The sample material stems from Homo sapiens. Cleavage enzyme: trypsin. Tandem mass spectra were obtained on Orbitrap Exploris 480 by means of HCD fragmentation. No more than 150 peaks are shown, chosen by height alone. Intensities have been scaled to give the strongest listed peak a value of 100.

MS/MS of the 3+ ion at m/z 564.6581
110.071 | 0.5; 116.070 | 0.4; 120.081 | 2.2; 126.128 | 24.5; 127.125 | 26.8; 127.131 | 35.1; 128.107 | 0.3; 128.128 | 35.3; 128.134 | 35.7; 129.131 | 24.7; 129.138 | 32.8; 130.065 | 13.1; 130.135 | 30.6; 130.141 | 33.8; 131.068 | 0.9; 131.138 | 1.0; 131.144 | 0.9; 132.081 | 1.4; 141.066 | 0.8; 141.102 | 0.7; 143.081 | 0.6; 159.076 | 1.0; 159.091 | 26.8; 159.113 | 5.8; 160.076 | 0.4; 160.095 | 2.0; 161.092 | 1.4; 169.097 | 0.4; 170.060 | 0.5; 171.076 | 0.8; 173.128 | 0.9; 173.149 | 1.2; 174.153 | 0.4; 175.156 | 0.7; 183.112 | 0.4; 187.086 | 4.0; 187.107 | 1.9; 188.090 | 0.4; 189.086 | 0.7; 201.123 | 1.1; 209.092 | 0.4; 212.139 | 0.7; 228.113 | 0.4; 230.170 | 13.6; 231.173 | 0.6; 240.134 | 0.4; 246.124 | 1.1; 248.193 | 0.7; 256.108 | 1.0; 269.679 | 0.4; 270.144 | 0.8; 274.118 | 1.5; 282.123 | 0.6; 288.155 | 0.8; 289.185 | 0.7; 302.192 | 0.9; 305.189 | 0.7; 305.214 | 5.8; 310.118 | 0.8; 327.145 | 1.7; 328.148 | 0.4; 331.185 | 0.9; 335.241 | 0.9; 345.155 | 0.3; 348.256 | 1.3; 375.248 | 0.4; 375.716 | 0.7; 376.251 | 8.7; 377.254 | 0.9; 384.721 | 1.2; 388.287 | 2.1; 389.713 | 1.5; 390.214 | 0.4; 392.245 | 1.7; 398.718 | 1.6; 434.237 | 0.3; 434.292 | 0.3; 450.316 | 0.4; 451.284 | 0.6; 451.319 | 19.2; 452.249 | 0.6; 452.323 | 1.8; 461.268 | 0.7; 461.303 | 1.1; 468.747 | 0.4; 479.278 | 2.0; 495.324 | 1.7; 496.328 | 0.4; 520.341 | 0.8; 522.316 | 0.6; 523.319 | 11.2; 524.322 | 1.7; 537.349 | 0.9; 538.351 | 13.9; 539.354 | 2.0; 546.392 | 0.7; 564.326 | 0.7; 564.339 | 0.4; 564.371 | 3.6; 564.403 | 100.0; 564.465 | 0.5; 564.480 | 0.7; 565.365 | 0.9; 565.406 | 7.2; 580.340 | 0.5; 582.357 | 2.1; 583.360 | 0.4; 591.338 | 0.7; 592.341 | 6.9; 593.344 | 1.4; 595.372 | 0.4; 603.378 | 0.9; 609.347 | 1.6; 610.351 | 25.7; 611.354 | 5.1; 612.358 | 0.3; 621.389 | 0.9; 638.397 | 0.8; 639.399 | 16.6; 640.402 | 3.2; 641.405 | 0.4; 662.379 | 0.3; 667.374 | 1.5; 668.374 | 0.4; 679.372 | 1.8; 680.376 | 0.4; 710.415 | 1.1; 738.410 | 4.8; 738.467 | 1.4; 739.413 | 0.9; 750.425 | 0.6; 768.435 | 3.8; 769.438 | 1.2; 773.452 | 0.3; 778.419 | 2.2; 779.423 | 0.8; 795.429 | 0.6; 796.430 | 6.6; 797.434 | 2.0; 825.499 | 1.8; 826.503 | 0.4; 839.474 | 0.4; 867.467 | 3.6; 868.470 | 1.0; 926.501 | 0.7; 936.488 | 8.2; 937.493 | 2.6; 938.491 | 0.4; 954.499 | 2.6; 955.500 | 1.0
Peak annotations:
* 120.081 = immonium F
* 126.128 = tag reporter
* 127.125 = tag reporter
* 127.131 = tag reporter
* 128.128 = tag reporter
* 128.134 = tag reporter
* 129.131 = tag reporter
* 129.138 = tag reporter
* 130.135 = tag reporter
* 130.141 = tag reporter
* 131.138 = tag reporter
* 131.144 = tag reporter
* 141.066 = int. AS-H2O
* 159.076 = int. AS
* 159.091 = immonium W
* 159.113 = int. SV-CO
* 160.095 = immonium W isotope
* 161.092 = int. TS-CO
* 169.097 = int. SV-H2O
* 171.076 = int. TS-H2O
* 173.128 = int. VT-CO
* 183.112 = int. VT-H2O
* 187.107 = int. SV
* 189.086 = int. TS
* 201.123 = int. VT
* 246.124 = int. SW-CO
* 256.108 = int. SW-H2O
* 269.679 = y2++
* 270.144 = int. SVT-H2O
* 274.118 = int. SW
* 288.155 = int. SVT
* 305.214 = tag ion
* 327.145 = int. SWA-H2O
* 328.148 = int. SWA-H2O isotope
* 345.155 = int. SWA
* 348.256 = a1+
* 376.251 = b1+
* 377.254 = b1+ isotope
* 434.292 = y1-NH3+
* 451.319 = y1+
* 452.323 = y1+ isotope
* 495.324 = a2+
* 496.328 = a2+ isotope
* 520.341 = y2-H2O+
* 523.319 = b2+
* 524.322 = b2+ isotope
* 538.351 = y2+
* 539.354 = y2+ isotope
* 582.357 = a3+
* 583.360 = a3+ isotope
* 592.341 = b3-H2O+
* 593.344 = b3-H2O+ isotope
* 610.351 = b3+
* 611.354 = b3+ isotope
* 612.358 = b3+ 2nd isotope
* 621.389 = y3-H2O+
* 639.399 = y3+
* 640.402 = y3+ isotope
* 641.405 = y3+ 2nd isotope
* 738.467 = y4+
* 768.435 = a4+
* 769.438 = a4+ isotope
* 778.419 = b4-H2O+
* 779.423 = b4-H2O+ isotope
* 796.430 = b4+
* 797.434 = b4+ isotope
* 825.499 = y5+
* 826.503 = y5+ isotope
* 839.474 = a5+
* 867.467 = b5+
* 868.470 = b5+ isotope
* 926.501 = a6+
* 936.488 = b6-H2O+
* 937.493 = b6-H2O+ isotope
* 938.491 = b6-H2O+ 2nd isotope
* 954.499 = b6+
* 955.500 = b6+ isotope
Sequence: [+304.2071]-AFSWASVTSK[+304.2071]
Match probability: 99%
Chemical formula: C66[13C]14H124N14[15N]4O21 | Intensity explained: 72% | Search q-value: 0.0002 | Order taken from the database: none